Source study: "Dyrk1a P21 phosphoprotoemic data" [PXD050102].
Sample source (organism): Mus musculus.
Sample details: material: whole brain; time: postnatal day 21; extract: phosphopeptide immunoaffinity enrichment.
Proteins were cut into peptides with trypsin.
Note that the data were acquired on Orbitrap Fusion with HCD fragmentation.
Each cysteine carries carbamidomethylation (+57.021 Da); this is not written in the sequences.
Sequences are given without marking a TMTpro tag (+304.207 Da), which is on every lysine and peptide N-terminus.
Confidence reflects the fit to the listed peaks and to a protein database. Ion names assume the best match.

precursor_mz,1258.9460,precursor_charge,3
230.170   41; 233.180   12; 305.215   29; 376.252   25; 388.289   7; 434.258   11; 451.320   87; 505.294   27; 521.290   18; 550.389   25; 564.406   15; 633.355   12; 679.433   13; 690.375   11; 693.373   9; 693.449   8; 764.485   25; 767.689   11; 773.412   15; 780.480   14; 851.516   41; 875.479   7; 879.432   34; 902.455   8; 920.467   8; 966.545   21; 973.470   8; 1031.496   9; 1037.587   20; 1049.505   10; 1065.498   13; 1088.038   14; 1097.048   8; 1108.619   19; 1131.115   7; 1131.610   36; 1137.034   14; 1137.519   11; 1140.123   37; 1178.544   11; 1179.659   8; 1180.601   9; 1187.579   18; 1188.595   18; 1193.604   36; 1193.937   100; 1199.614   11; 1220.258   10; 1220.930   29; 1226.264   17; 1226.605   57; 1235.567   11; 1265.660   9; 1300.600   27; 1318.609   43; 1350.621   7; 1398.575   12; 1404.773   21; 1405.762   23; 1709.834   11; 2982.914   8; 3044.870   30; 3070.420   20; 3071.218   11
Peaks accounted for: 451.320 [y1], 550.389 [y2], 679.433 [y3], 780.480 [y4], 851.516 [y5], 966.545 [y6], 1037.587 [y7], 1108.619 [y8], 1179.659 [y9], 1404.773 [y11], 376.252 [b1], 505.294 [b2], 633.355 [b4], 690.375 [b5], 920.467 [b7], 1049.505 [b8], 1178.544 [b9], 1235.567 [b10], 973.470 [b13++], 1131.115 [y16-H3PO4++], 773.412 [b6-H2O], 902.455 [b7-H2O], 1031.496 [b8-H2O], 1318.609 [b11-H3PO4], 1398.575 [b11-H2O], 1137.034 [b16-H3PO4++], 1226.264 [precursor-H3PO4+++], 305.215 [intact tag], 1226.605 [precursor-H3PO4+++ isotope]
Putative peptide: AEGAGTEEEGT[Phospho]PKES[Phospho]EPQAAADATEVK [fairly high]
Modified residues: phosphorylation on T11 and phosphorylation on S15; Theoretical neutral mass: 3773.7743 Da; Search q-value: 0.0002; From protein: Brain acid soluble protein 1 (Basp1, Q91XV3); Position in protein: 26-52; Protein's organism: Mus musculus; Measured neutral mass: 3773.816 Da; Order not shown by the fragments: G3-A4, T6-E7, T11-K13, E14-E16, P17-Q18